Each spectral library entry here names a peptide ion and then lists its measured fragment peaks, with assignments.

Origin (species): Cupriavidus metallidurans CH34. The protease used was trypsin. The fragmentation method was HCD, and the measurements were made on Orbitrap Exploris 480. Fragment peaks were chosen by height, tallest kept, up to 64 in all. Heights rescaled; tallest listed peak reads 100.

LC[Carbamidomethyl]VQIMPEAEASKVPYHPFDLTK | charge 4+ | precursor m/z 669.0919
197.128;17 199.107;19 213.088;12 214.155;24 217.136;21
227.103;24 228.134;70 232.076;18 232.111;35 242.149;25
246.126;25[a2] 248.161;15[y2] 251.149;13 257.096;23 260.106;16
274.121;74[b2] 282.181;11 298.139;24[internal PEA] 341.217;28[internal VQI] 360.155;18[internal PFD]
361.116;42 361.244;16[y3] 373.190;24[b3] 388.164;20[internal C[Carbamidomethyl]VQ] 402.244;31
427.182;14[internal PEAE] 432.740;24 434.220;16 501.250;21[b4] 517.273;21
560.285;12 567.248;13 583.264;16 606.272;12 611.261;25
614.341;13[b5] 633.340;15 643.663;24[y17^3+] 697.357;33 697.846;15
713.353;31 720.395;98[y6] 727.410;100 745.435;20 754.374;17
775.441;12 788.423;12 812.415;33 818.917;13[b15-NH3^2+] 844.511;15
851.952;16[y15^2+] 852.448;18[y15^2+ M+1] 857.438;16 864.466;33 873.937;12
964.993;38[y17^2+] 1065.585;13 1117.570;93[y9] 1161.638;23 1209.587;17
1216.638;16[y10] 1422.536;13 1431.731;12 1502.818;14[y13]
Match confidence: 99%

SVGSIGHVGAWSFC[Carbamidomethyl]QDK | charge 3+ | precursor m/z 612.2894
158.093;2 159.077;5 159.095;4 159.113;100[a2] 167.093;3[internal GH-CO]
171.113;5[internal IG] 175.119;8 187.108;15[b2] 195.088;8[internal GH] 199.181;3
200.761;3 201.123;3[internal SI] 209.138;3 211.769;2 223.108;3
226.119;3[b3-H2O] 262.139;5[y2] 372.191;3[y3-H2O] 404.122;3[internal C[Carbamidomethyl]QD] 424.227;10[b10-H2O^2+]
452.223;8 523.296;7 548.597;3 550.231;10[y4] 551.292;7
559.328;3 560.323;4 696.316;3[y12^2+] 697.303;4[y5] 724.357;3
729.431;4 730.430;4 784.332;8[y6] 824.887;4[y15^2+] 825.379;4
828.417;3 842.927;4 844.447;5 845.448;6 911.494;4
934.467;3 943.518;3 944.540;4 970.389;4 1098.470;11[y9]
1099.466;13[y9 M+1] 1197.532;6[y10]
Match confidence: 99%

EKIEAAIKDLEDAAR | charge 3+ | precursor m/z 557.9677
157.134;33 159.077;26 159.092;15 167.082;22 169.061;22
170.061;22 171.149;24 173.092;31 173.129;16 175.119;41[y1]
185.092;15 185.129;30 187.071;29 187.144;29 197.129;20
199.180;15 201.124;22 209.103;22 214.155;16 215.140;18
218.150;18 227.174;17 233.128;27 240.134;43[b2-H2O] 243.134;16
249.123;26 253.093;76 270.111;19 280.166;44 286.176;28
298.103;26 303.214;22 306.121;27 315.133;14 317.192;16[y3]
324.130;62 331.236;18 341.218;18 352.127;24 354.155;14
372.170;29 395.168;36 395.227;13 423.160;30 426.161;14
459.245;14[y8^2+] 471.788;16 487.194;100 530.222;35 561.265;27[y5]
602.322;15 631.352;58 642.335;21[b6] 674.350;25[y6] 717.400;14
729.352;13 730.423;79 758.452;16 789.374;47[y7] 814.458;22
829.492;35 917.475;39[y8] 942.575;17 1114.657;20
Match confidence: 99%